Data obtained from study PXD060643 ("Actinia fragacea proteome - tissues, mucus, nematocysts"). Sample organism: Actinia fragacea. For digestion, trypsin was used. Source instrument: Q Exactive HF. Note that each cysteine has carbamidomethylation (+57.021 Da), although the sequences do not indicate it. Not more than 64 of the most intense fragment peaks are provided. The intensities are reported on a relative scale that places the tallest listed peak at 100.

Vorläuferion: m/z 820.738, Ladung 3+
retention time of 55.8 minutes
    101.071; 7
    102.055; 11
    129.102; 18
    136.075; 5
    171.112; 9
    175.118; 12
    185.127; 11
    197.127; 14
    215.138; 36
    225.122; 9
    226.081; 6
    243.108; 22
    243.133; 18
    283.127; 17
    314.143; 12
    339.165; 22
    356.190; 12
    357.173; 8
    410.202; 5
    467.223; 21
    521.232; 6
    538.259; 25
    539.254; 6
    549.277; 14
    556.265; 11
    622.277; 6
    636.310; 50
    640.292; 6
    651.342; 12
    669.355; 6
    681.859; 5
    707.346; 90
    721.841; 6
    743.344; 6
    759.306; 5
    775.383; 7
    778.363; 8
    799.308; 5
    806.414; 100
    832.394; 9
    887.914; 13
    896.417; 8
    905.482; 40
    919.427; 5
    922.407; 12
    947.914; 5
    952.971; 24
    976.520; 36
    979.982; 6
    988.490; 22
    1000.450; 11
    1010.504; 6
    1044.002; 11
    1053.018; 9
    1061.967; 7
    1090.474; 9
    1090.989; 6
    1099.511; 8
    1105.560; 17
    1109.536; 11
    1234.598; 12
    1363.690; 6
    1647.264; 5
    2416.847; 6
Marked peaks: y1 (175.118), y4 (549.277), y5 (636.310), y6 (707.346), y7 (806.414), y8 (905.482), y9 (976.520), y10 (1105.560), y11 (1234.598), y12(2+) (681.859), y15(2+) (832.394), y16(2+) (896.417), y17(2+) (952.971), y18(2+) (988.490), y20(2+) (1109.536), b2 (243.133), b3 (357.173), b5 (556.265), b6 (669.355), b14(2+) (778.363), y16-17(2+) (887.914), y18-17(2+) (979.982), y19-17(2+) (1044.002), b2-18 (225.122), b3-18 (339.165), b4-18 (467.223), b5-18 (538.259), b6-18 (651.342), a1 (102.055), a2 (215.138), int(AV) (171.112), int(AL) (185.127), int(NQ) (243.108), int(NQA) (314.143), int(LNQ) (356.190), imm(Q) (101.071)
Ranked matches:
#1 ELNQALQDADKEEAVVASCTLR | 0.99
Calculated mass: 2459.1962 Da; Bonds covered: 16 of 21; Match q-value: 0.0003; Neutral mass: 2459.192 Da; Stretches of unproven order: E1-L2, D8-D10, C19-L21